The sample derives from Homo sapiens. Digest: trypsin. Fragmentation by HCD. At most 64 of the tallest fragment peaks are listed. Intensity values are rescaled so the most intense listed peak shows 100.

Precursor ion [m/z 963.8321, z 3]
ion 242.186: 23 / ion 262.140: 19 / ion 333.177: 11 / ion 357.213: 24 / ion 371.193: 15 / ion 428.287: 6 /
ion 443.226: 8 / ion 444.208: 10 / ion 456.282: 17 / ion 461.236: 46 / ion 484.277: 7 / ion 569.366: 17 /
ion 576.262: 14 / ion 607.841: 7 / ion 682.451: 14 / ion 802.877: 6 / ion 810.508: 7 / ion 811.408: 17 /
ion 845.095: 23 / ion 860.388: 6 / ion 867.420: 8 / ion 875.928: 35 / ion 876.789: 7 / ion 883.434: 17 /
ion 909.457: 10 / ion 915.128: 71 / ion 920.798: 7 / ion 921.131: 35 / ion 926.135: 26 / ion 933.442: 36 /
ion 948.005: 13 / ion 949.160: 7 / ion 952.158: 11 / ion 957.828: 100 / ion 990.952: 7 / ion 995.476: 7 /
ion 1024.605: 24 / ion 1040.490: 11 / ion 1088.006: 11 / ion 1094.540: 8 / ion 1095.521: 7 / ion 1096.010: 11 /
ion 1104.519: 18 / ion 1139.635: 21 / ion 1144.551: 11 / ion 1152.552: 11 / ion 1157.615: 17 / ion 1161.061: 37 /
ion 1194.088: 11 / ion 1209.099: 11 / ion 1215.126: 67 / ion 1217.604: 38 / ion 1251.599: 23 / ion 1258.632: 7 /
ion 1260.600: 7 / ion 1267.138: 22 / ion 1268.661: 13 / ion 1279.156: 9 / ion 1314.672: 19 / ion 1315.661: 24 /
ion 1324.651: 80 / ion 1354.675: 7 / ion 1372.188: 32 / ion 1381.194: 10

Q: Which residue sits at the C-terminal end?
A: Lysine (K)

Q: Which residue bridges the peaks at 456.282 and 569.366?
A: Observed 113.084, residue mass 113.084, matched to leucine or isoleucine (L/I).

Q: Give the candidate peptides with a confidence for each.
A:
1. LKDVLLQVDDERRNAEQYKDQADK	0.99

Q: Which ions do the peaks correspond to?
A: 242.186 [b2], 262.140 [y2], 333.177 [y3], 357.213 [b3], 428.287 [a4], 443.226 [y4-H2O], 444.208 [y4-NH3], 456.282 [b4], 461.236 [y4], 569.366 [b5], 576.262 [y5], 682.451 [b6], 810.508 [b7], 811.408 [y13++], 845.095 [y21+++], 867.420 [y7], 875.928 [y14++], 883.434 [y22+++], 926.135 [y23+++], 933.442 [y15++], 948.005 [b16++], 957.828 [parent-H2O+++], 990.952 [y16++], 995.476 [y8], 1024.605 [b9], 1040.490 [y17++], 1095.521 [y18-H2O++], 1096.010 [y18-NH3++], 1104.519 [y18++], 1139.635 [b10], 1152.552 [y19-NH3++], 1157.615 [b19++], 1161.061 [y19++], 1209.099 [y20-NH3++], 1215.126 [b20++], 1217.604 [y20++], 1258.632 [y21-NH3++], 1267.138 [y21++], 1279.156 [b21++], 1314.672 [b22++], 1324.651 [y22++], 1372.188 [b23++]